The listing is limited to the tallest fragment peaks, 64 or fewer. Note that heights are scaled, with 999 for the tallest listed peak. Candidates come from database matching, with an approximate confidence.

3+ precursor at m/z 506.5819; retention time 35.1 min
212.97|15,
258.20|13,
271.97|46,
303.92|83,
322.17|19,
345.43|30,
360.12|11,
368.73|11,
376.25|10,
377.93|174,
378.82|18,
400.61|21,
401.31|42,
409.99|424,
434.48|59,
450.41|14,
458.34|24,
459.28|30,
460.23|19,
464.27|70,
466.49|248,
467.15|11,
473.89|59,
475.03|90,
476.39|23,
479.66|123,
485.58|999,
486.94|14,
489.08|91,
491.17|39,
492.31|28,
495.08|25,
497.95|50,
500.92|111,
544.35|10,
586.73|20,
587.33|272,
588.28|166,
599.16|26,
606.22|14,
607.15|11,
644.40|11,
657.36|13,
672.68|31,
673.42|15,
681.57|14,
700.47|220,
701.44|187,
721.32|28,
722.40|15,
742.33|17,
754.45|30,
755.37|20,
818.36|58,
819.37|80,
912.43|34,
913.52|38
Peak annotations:
ion	m/z
y3	459.28
y4²⁺	303.92
y5	721.32
y6	818.36
y6²⁺	409.99
y7²⁺	466.49
b2	458.34
b4	700.47
b6	912.43
b8²⁺	599.16
b3 or y9²⁺	587.33
prec-H2O³⁺	500.92
y5 M+1	722.40
Candidate: [TMT6plex]-DLELPDM[Oxidation]HM[Oxidation]R - near certain, 99%
PTMs: a TMT 6/10/11-plex tag on the N-terminus, oxidation on M7 and oxidation on M9; Molecular formula: C60[13C]4H105N16[15N]O21S2; Intensity explained: 36%; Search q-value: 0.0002; Protein match: Polyhomeotic-like protein 2 (PHC2, Q8IXK0); Observed mass: 1516.724 Da

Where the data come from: organism=Homo sapiens. Recorded for this sample: run type: fraction series; strain: Jurkat; material: cells; health: T-cell acute lymphoblastic leukemia cell line; time: 4 hours; tmt channels: vehicle (DMSO) x3, ALV1 1 µM, ALV2 1 µM; fraction: 9. The peptides result from digestion with trypsin. Instrument used: Orbitrap Fusion Lumos. Fragmentation used: CID. Expect fragment mass errors of up to 0.5 m/z.